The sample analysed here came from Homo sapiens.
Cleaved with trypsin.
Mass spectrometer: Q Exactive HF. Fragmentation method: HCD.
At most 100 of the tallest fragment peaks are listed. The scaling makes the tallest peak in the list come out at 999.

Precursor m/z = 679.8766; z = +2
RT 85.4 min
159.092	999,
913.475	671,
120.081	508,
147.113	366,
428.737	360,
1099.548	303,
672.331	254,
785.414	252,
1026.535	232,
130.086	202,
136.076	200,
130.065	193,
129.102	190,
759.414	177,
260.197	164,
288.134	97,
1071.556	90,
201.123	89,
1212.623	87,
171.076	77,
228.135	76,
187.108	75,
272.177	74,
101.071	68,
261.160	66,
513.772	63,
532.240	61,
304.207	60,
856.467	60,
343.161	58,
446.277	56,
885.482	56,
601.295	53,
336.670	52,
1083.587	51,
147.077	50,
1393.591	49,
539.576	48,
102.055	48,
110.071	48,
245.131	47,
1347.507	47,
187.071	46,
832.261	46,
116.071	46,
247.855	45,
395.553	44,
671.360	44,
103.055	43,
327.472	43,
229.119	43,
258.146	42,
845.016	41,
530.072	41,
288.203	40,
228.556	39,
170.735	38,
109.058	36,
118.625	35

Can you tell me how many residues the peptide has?
Its length is 11 residues.

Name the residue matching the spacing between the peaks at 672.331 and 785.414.
That is a gap of 113.083, so it matches leucine or isoleucine (L/I) (residue mass 113.084).

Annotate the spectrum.
| m/z | ion |
|---|---|
| 147.113 | y1 +K |
| 260.197 | y2 +I |
| 446.277 | y3 +W |
| 601.295 | b5 |
| 672.331 | b6 +A |
| 336.670 | b6++ |
| 785.414 | b7 +I |
| 913.475 | b8 +Q |
| 1099.548 | b9 +W |
| 129.102 | y1-H2O |
| 130.086 | y1-NH3 |
| 885.482 | a8 |
| 1071.556 | a9 |
| 671.360 | prec-NH3++ |
| 201.123 | int. VT |
| 101.071 | immonium Q |
| 102.055 | immonium E |
| 159.092 | immonium W |

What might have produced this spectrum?
- RDVTEAIQWIK (secure, 99%)